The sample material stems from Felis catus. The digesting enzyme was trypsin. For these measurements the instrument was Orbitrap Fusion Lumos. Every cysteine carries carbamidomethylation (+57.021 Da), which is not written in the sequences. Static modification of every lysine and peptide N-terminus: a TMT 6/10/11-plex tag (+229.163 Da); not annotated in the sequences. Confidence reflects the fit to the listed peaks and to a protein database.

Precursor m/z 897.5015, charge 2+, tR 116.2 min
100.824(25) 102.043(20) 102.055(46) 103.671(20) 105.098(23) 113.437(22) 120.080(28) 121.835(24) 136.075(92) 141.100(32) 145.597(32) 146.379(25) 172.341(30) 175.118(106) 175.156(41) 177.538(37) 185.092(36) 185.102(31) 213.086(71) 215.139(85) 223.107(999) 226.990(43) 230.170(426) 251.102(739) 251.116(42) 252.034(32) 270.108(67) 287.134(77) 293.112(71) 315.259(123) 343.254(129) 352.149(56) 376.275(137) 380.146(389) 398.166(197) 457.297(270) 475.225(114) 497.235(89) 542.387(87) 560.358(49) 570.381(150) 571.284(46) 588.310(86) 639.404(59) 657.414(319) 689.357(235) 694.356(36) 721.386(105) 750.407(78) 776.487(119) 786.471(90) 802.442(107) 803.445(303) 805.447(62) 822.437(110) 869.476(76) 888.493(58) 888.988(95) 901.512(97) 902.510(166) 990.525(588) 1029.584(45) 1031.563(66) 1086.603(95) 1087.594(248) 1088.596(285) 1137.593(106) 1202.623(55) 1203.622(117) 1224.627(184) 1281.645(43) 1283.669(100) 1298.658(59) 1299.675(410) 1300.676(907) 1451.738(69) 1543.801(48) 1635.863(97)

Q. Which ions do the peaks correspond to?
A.
376.275	y1 +K
721.386	y4 +GCQ
822.437	y5 +T
990.525	y7 +PA
1137.593	y8 +F
1224.627	y9 +S
343.254	b1 +L
457.297	b2 +N
570.381	b3 +I
657.414	b4 +S
639.404	b4-H2O
786.471	b5-H2O
315.259	a1
542.387	a3
888.493	p-H2O++
888.988	p-NH3++
120.080	imm. F
230.170	intact tag

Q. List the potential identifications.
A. LNISFPATGCQK
Confidence in the match: confident

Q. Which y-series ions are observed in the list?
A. y1, y4, y5, y7, y8 and y9.

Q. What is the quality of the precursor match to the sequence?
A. Calculated m/z 897.5028 implies an error of -1.5 ppm.

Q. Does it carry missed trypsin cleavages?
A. Zero.